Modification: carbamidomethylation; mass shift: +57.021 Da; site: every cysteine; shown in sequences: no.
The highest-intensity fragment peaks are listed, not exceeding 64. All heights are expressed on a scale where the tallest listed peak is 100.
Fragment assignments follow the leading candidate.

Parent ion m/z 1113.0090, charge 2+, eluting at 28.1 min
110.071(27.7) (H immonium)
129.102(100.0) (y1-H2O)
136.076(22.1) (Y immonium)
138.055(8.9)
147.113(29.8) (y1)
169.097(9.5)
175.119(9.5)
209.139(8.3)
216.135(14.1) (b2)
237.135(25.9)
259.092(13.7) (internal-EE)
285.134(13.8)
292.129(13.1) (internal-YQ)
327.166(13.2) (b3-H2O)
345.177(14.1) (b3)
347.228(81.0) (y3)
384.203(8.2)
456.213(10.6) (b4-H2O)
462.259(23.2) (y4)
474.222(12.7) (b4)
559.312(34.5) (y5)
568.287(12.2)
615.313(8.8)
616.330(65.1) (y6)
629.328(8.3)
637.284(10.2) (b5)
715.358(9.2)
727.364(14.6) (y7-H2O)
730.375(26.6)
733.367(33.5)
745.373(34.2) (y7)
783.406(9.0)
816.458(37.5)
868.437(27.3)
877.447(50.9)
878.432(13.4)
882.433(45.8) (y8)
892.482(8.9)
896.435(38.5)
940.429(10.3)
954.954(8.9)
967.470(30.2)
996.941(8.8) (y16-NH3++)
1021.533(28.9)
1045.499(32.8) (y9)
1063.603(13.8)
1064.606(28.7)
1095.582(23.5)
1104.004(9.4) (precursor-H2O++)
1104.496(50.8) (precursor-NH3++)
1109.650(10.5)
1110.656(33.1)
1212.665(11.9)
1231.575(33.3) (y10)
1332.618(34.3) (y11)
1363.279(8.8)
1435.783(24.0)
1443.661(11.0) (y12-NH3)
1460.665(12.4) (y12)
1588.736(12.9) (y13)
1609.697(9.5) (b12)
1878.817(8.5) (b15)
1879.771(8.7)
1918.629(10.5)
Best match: SKEEYQQTWYHEGPN[Deamidated]SLK
Certainty: near certain
Mods: deamidation on N15 | Elemental formula: C99H141N25O34 | Calculated mass: 2224.0073 Da | Mass error: -1.7 ppm | Share of listed intensity explained: 56% | Bonds covered: 15 of 17 | Protein match: U4/U6 small nuclear ribonucleoprotein Prp4 (PRPF4, O43172) | Position in protein: 158-175

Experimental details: Species: Homo sapiens. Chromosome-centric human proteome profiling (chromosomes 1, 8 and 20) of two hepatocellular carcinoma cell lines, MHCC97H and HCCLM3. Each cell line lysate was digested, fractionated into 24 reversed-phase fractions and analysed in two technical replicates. The sample: run type: fraction series; strain: MHCC97H; material: cells; health: hepatocellular carcinoma; method: Q Exactive, data-dependent LC-MS/MS. The peptide ions were fragmented by HCD.